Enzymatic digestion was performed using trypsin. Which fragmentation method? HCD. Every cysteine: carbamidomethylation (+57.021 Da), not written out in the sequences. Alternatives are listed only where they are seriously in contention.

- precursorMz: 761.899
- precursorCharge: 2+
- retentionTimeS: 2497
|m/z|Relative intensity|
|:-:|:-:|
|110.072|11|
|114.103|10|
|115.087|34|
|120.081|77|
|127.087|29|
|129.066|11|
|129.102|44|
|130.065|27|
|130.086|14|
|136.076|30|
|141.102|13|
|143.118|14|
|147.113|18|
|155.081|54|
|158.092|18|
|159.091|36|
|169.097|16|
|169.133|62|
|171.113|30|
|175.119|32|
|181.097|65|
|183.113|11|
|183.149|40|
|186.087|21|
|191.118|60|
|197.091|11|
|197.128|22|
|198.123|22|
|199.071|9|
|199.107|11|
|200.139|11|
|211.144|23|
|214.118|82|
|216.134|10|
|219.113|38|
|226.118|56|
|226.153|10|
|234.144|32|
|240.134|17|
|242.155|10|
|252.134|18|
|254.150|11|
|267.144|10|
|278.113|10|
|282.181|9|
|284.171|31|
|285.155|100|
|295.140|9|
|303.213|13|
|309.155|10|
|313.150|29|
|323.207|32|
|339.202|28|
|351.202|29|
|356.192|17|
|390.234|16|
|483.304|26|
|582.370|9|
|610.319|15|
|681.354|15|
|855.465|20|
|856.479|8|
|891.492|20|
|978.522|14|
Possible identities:
1. AFTPQSPLAGYGVSK, confident, 99%
Modified residues: none; Theoretical neutral mass: 1521.7827 Da; Bond coverage: 8 of 14; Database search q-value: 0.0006; Observed mass: 1521.783 Da
Peak labels:
y1 147.113
y2 234.144
y4 390.234
y6 610.319
y7 681.354
y9 891.492
y10 978.522
b2 219.113
y1-H2O 129.102
y1-NH3 130.086
y2-H2O 216.134
a2 191.118
GYG internal 278.113
PLA internal 282.181
PQS-H2O internal 295.140
PQS internal 313.150
PLAG internal 339.202
F immonium 120.081
Y immonium 136.076